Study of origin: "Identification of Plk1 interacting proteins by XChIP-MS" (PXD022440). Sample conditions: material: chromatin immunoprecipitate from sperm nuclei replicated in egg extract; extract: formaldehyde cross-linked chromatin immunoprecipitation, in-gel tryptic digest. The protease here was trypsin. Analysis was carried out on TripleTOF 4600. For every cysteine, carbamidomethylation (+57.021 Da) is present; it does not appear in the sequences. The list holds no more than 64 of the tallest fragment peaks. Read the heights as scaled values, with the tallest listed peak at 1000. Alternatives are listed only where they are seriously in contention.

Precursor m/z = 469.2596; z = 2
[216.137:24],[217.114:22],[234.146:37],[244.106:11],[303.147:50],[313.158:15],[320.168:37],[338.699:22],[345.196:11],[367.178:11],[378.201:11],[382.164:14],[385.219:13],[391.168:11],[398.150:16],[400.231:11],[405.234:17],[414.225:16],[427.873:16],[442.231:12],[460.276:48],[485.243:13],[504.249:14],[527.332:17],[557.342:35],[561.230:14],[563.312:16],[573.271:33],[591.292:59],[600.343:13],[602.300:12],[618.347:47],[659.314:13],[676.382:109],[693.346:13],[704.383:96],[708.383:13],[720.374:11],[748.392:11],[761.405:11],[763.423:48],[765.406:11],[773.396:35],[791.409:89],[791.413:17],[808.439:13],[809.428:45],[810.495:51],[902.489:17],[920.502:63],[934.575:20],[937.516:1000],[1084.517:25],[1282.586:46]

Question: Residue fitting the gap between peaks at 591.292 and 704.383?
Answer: The residue matching the gap of 113.091 is leucine or isoleucine (L/I), residue mass 113.084.

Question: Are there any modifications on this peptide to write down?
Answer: No reportable modification.

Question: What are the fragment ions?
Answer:
- y2-H2O, 216.137
- y2, 234.146
- b2-NH3, 303.147
- b2, 320.168
- b4, 504.249
- b5-H2O, 573.271
- b5, 591.292
- y6-H2O, 600.343
- y6, 618.347
- a6, 676.382
- b6, 704.383
- b7-H2O, 773.396
- b7, 791.409
- parent, 937.516

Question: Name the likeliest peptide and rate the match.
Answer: YRPSSLSK, 0.98

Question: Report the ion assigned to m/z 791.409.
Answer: The peak at m/z 791.409 is assigned to b7, which represents the first 7 residues (YRPSSLS), charge 1+.